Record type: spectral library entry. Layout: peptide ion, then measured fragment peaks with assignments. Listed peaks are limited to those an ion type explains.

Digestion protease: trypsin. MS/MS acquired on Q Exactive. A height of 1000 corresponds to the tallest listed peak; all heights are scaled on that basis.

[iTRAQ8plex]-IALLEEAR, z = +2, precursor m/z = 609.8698
112.087 113 immonium R-NH3
158.092 321 y(1)-NH3
175.119 1000 y(1)
246.156 987 y(2)
305.208 487 intact tag
375.198 317 y(3)
418.292 616 b(1)
489.328 369 b(2)
602.413 107 b(3)
617.322 121 y(5)
715.494 110 b(4)
730.403 258 y(6)
801.445 884 y(7)
ID confidence: 0.95

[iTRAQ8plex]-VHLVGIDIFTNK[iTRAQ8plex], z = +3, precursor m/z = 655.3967
110.071 875 immonium H
251.149 63 int. HL
271.171 1000 b(2)(2+)
305.208 293 intact tag
327.713 671 b(3)(2+)
376.282 49 a(1)
377.246 282 b(4)(2+)
404.278 834 b(1)
405.758 335 b(5)(2+)
451.314 570 y(1)
519.812 827 b(7)(2+)
541.336 633 b(2)
565.358 245 y(2)
576.353 69 b(8)(2+)
666.402 335 y(3)
753.483 95 b(4)
810.505 75 b(5)
813.465 207 y(4)
1038.609 246 b(7)
ID confidence: 0.99